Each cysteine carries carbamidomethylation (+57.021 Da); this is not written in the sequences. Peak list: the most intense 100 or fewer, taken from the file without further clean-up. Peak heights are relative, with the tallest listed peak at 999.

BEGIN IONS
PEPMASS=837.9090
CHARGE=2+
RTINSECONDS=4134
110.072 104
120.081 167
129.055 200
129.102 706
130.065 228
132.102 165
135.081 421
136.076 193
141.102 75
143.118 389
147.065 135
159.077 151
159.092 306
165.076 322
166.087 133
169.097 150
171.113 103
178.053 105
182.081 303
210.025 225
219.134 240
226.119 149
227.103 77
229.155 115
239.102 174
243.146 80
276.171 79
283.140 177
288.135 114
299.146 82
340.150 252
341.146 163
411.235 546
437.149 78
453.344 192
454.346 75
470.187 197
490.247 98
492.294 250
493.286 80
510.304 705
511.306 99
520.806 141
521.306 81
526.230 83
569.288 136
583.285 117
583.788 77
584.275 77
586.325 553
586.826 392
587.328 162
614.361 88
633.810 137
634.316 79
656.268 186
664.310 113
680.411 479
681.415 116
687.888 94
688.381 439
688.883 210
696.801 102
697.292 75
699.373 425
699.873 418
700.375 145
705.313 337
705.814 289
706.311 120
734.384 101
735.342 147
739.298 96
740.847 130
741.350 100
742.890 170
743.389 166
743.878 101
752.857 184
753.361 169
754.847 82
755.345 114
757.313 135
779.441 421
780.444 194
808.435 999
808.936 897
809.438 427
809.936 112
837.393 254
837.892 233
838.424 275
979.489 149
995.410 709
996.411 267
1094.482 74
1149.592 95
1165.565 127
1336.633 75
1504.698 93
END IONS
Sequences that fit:
  GIPANKVPQDEWTGY, 99%
Monoisotopic mass: 1673.8049 Da | Precursor error: -0.9 ppm
Ion assignments: 995.41 y8, 510.30 PANKV internal, 411.24 PANK internal, 680.41 b7, 143.12 a2, 159.09 immonium W, 182.08 y1, 996.41 y8 iso1, 340.15 y3, 470.19 PQDE internal, 136.08 immonium Y, 656.27 PQDEW internal, 752.86 y13++, 283.14 PAN internal, 239.10 y2, 753.36 y13++ iso1, 341.15 PQD internal, 757.31 PQDEWT internal, 681.42 b7 iso1, 171.11 b2, 511.31 PANKV internal iso1, 1149.59 b11, 1504.70 y13, 526.23 y4, 1094.48 y9

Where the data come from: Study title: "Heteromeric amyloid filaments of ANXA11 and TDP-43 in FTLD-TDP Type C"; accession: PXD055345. Source organism: Homo sapiens. Experimental condition: material: prefrontal cortex, sarkosyl-insoluble filament extract; clinical group: FTLD-TDP type C; extract: sarkosyl-insoluble, chymotrypsin digest; fraction: 3. The protease used was chymotrypsin. For these measurements the instrument was Q Exactive Plus and fragmentation was done by HCD.